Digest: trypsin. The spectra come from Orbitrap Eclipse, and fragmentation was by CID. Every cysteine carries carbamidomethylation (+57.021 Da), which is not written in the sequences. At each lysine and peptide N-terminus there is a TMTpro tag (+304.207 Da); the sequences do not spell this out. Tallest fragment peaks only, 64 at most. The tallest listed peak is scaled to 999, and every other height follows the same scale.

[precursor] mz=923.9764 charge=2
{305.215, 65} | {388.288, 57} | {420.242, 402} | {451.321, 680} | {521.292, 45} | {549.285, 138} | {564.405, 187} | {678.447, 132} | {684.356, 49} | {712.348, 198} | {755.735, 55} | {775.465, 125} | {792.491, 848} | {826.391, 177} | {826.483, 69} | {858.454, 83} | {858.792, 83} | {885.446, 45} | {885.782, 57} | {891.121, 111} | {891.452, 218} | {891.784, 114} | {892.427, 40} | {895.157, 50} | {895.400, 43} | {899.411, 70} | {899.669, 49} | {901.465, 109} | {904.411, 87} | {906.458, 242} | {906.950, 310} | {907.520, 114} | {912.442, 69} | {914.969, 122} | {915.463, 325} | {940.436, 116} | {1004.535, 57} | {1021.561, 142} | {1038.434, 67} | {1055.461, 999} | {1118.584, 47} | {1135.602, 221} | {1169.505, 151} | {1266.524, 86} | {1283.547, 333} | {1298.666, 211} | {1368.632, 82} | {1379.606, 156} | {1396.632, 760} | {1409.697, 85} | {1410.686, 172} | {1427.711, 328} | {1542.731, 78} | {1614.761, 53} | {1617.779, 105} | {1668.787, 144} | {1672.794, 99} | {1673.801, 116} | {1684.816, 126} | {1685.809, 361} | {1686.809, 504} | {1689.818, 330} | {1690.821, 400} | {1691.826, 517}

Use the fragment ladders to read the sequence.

For precursor m/z 923.9764 and charge 2+: neutral mass 1845.938 Da.

y series, C-terminal residue first, counted from water plus a proton (19.018):
y1 451.321: +432.303 = K(+304.21)
y2 564.405: +113.084 = L/I
y3 678.447: +114.042 = N
y4 792.491: +114.044 = N
y5 907.520: +115.029 = D
y6 1021.561: +114.041 = N
y7 1135.602: +114.041 = N
y8 1298.666: +163.064 = Y
y9 1427.711: +129.045 = E
From the final y ion to the full peptide (MH+): 419.23 = D with the terminal +304.21

The b series goes from the N-terminus, and its starting value is a proton (1.007):
b1 420.242: +419.235 = D with the terminal +304.21
b2 549.285: +129.043 = E
b3 712.348: +163.063 = Y
b4 826.391: +114.043 = N
b5 940.436: +114.045 = N
b6 1055.461: +115.025 = D
b7 1169.505: +114.044 = N
b8 1283.547: +114.042 = N
b9 1396.632: +113.085 = L/I
From the last b ion to the whole peptide (MH+, less water): 432.30 = K(+304.21)

Answer: the peptide is DEYNNDNNIK, with calculated mass 1845.935 Da. The steps do not tell L from I, so the letters chosen there are not shown by the ladders.

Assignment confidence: secure, 99%
What each peak is:
305.215  intact tag
420.242  b1
451.321  y1
521.292  a2
549.285  b2
564.405  y2
678.447  y3
684.356  a3
712.348  b3
775.465  y4-NH3
792.491  y4
826.391  b4
907.520  y5
912.442  a5
914.969  parent-H2O²⁺
915.463  parent-NH3²⁺
940.436  b5
1004.535  y6-NH3
1021.561  y6
1038.434  b6-NH3
1055.461  b6
1118.584  y7-NH3
1135.602  y7
1169.505  b7
1266.524  b8-NH3
1283.547  b8
1298.666  y8
1368.632  a9
1379.606  b9-NH3
1396.632  b9
1409.697  y9-H2O
1410.686  y9-NH3
1427.711  y9